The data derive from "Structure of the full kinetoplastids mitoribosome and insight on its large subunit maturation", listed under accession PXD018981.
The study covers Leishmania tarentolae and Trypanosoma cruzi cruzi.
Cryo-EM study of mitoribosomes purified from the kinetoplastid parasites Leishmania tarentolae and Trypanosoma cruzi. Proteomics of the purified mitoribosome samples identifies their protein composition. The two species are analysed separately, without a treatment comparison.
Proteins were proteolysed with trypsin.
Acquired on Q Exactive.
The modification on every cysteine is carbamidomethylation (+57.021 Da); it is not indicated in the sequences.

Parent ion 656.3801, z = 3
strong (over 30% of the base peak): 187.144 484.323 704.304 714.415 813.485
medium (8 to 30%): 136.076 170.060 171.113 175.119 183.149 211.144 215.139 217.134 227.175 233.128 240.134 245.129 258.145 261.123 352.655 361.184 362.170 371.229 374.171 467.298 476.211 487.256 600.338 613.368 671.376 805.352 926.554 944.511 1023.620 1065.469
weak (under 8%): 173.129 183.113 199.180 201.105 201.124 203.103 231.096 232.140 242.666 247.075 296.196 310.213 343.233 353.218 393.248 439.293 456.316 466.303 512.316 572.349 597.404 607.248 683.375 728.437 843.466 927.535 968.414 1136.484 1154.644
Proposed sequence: IGSLLLMDTPLVTEPLVR [near certain, 99%]
Formula: C89H155N21O26S
Calculated mass: 1966.1173 Da
Precursor error: +0.6 ppm
Protein: Uncharacterized protein (LtaPh_1706900, A0A640KEJ8)
Organism: Leishmania tarentolae
Precursor neutral mass: 1966.118 Da
Residues the ladder does not order: I1-G2, L5-M7, P10-L11, P15-V17
Peak identities:
ion	m/z
y4	484.32
y6	714.42
y7	813.49
int(PL)	211.14
y5	613.37
int(PL-CO)	183.15
y9	1023.62
y1	175.12
b4	371.23
b3	258.15
b9	944.51
y4-NH3	467.30
b3-H2O	240.13
b2	171.11
int(LL)	227.18
b5-H2O	466.30
int(PLV)	310.21
int(TE)	231.10
b4-H2O	353.22
int(LL-CO)	199.18
int(TE-CO)	203.10
a4	343.23
y4++	242.67
int(MD)	247.08
b8	843.47
y9++	512.32
int(SL)	201.12
b7	728.44
b11	1154.64
int(SL-H2O)	183.11
int(SL-CO)	173.13